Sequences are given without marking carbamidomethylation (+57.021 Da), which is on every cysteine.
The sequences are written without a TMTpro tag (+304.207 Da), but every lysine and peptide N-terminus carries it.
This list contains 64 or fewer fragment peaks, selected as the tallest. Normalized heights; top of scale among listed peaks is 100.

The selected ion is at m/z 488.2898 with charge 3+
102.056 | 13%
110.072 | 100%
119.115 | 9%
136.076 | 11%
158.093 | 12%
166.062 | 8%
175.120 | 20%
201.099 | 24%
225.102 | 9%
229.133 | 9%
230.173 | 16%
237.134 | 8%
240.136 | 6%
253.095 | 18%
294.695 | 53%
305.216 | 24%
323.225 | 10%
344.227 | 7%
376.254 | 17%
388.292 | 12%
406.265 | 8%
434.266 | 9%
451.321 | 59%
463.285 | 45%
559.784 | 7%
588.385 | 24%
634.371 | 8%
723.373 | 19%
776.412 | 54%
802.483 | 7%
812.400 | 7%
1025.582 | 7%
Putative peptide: ASPTDVHK (prob. 0.99)
Modified residues: only the fixed ones
Molecular formula: C52[13C]14H109N13[15N]4O19
Monoisotopic mass: 1461.8437 Da
Precursor error: +2.7 ppm
Bond coverage: 6 of 7
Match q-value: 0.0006
Protein match: Phostensin (Ppp1r18, Q8BQ30)
Location: 233-240
Species: Mus musculus
Measured neutral mass: 1461.848 Da
Residues whose order the peaks leave open: P3-T4
Peak identities:
110.072: immonium H
451.321: y(1)
776.412: b(5)
294.695: y(2)^2+
463.285: b(2)
588.385: y(2)
305.216: cleaved tag
376.254: b(1)
237.134: int(VH)
802.483: y(4)
344.227: y(3)^2+

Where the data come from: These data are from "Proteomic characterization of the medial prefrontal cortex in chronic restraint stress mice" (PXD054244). The material is from Mus musculus. Recorded for this sample: material: medial prefrontal cortex. Peptides were produced with trypsin as the protease. Mass spectrometer: Orbitrap Fusion Lumos.